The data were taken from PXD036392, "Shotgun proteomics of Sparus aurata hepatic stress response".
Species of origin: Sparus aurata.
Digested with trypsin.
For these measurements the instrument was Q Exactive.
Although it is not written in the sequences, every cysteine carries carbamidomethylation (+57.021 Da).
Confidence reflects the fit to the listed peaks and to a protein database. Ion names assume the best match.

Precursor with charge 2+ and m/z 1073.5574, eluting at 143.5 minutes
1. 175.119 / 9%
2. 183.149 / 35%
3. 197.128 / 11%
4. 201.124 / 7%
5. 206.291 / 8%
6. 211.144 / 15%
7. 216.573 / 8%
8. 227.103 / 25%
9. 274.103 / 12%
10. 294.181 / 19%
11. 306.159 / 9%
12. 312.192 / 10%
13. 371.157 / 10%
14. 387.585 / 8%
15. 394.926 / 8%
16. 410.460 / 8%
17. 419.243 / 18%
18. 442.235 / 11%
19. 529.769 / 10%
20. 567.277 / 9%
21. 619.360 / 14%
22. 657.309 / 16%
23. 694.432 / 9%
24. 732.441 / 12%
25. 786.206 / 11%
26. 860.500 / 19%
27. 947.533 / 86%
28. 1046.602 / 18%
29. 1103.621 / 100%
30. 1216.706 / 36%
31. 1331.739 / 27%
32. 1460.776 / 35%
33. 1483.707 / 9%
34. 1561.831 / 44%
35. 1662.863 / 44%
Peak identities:
y(1) +R	175.119
y(2) +M	306.159
y(3) +L	419.243
y(5) +TV	619.360
y(6) +L	732.441
y(8) +GA	860.500
y(9) +S	947.533
y(10) +V	1046.602
y(11) +G	1103.621
y(12) +L	1216.706
y(13) +D	1331.739
y(14) +E	1460.776
y(15) +T	1561.831
y(16) +T	1662.863
b(3) +SGE	274.103
b(4) +P	371.157
b(6)-H2O	567.277
internal PI-CO	183.149
internal TV	201.124
internal PI	211.144
internal EP	227.103
internal PIT-H2O	294.181
internal PIT	312.192
internal PITTED	657.309
Best hit: SGEPITTEDLGVSGALTVLMR [almost certain, 99%]
Molecular formula: C91H156N24O33S; Monoisotopic mass: 2145.0987 Da; Mass error: +0.7 ppm; Explained intensity: 86%; Backbone bonds with an ion: 16 of 20; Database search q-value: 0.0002; Protein match: C-1-tetrahydrofolate synthase, cytoplasmic (MTHFD1, A0A671XDP8); Taxon: Sparus aurata; Observed mass: 2145.100 Da; Order taken from the database: S1-E3, G14-A15, T17-V18